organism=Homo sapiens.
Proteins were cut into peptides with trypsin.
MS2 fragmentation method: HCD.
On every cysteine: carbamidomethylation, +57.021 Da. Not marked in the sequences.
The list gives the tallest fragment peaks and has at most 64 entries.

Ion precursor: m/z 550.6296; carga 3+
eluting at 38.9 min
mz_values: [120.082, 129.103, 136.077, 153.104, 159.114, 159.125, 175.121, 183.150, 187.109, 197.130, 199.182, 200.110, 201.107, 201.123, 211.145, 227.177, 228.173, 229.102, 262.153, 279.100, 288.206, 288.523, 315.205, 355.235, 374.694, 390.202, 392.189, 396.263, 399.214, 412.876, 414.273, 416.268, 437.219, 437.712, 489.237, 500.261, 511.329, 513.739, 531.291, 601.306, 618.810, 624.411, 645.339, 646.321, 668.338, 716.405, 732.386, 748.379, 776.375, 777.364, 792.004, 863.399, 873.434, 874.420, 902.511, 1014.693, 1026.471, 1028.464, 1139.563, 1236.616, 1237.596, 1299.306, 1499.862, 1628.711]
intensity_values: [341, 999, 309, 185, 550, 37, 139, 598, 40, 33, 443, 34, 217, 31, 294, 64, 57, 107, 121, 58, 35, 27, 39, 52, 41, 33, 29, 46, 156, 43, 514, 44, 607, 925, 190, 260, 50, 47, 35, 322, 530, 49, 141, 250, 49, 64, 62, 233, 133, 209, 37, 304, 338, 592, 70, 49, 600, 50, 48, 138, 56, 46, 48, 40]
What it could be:
1) SVKVPIYDFTTHSR: 0.99
Modified residues: none; Formula: C75H116N20O22; Calculated monoisotopic mass: 1648.8573 Da; Cleavages seen: 12 of 13; Stretches of unproven order: S1-V2
Peak assignments:
175.121 → y1
262.153 → y2
399.214 → y3
200.110 → y3++
500.261 → y4
601.306 → y5
748.379 → y6
374.694 → y6++
863.399 → y7
1026.471 → y8
513.739 → y8++
1139.563 → y9
1236.616 → y10
618.810 → y10++
668.338 → y11++
732.386 → y12++
187.109 → b2
315.205 → b3
414.273 → b4
511.329 → b5
624.411 → b6
902.511 → b8
396.263 → b4-H2O
159.114 → a2
183.150 → internal PI-CO
197.130 → internal VP
211.145 → internal PI
228.173 → internal VK
279.100 → internal YD
489.237 → internal PIYD
120.082 → F immonium
136.077 → Y immonium